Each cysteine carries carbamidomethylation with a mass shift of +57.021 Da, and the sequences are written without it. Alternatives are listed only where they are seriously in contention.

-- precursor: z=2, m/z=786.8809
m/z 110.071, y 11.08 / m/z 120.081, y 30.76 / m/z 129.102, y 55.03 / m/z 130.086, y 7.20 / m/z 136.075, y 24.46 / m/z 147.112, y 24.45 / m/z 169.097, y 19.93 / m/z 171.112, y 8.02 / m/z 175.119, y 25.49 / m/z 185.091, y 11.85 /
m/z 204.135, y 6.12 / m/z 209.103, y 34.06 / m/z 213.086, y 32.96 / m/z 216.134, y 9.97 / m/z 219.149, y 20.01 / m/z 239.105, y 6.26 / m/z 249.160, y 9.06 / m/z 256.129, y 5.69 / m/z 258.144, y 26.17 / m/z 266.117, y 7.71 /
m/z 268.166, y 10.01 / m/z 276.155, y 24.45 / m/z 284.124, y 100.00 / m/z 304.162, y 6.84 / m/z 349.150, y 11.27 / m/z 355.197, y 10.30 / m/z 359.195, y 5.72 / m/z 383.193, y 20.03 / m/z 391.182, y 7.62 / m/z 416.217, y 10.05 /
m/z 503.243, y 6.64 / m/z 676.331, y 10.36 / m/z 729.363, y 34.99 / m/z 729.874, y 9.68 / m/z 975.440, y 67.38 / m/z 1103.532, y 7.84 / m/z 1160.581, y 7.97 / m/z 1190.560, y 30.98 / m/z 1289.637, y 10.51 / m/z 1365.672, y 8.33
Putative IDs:
#1 DPAVSKPSDWVDEK (99%)
Elemental formula: C69H105N17O25 | Theoretical neutral mass: 1571.7468 Da | Precursor error: +0.3 ppm | Explained intensity: 69% | Backbone bonds with an ion: 10 of 13 | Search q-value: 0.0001 | Source protein: Calreticulin (PANT1444_LOCUS4700, A0A7S0HGS6) | Location: 217-230 | Taxon: Phaeocystis antarctica | Precursor neutral mass: 1571.747 Da
Peak labels: 129.10 = y1-H2O+, 130.09 = y1-NH3+, 147.11 = y1+, 169.10 = int PA, 171.11 = int AV, 185.09 = a2+, 213.09 = b2+, 216.13 = int SK, 256.13 = a3+, 258.14 = y2-H2O+, 268.17 = int PAV, 276.16 = y2+, 284.12 = b3+, 355.20 = a4+, 383.19 = b4+, 391.18 = y3+, 676.33 = y5+, 729.36 = y13++, 975.44 = y8+, 1103.53 = y9+, 1190.56 = y10+, 1289.64 = y11+

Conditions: Taxonomy: Phaeocystis antarctica. Proteins were subjected to digestion with trypsin. Note that the instrument was Q Exactive.